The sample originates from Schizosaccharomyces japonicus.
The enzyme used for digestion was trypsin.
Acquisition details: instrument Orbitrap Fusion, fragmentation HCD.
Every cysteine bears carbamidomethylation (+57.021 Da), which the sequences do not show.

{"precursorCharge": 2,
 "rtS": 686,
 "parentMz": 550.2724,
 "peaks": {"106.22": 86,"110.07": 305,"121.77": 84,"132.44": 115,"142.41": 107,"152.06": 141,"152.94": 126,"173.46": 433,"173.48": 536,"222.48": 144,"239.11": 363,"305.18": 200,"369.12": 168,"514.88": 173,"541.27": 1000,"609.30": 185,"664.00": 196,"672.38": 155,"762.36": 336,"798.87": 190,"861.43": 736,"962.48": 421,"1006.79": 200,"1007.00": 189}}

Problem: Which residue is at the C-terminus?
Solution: Lysine (K)

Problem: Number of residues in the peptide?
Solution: The peptide has 11 residues.

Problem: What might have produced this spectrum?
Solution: HTVGVDGETGK
Estimated confidence: very strong, 99%
Other contenders: none

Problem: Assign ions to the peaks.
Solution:
110.07 imm H
239.11 b2+
305.18 y3+
541.27 prec-H2O++
609.30 b6+
762.36 y8+
861.43 y9+
962.48 y10+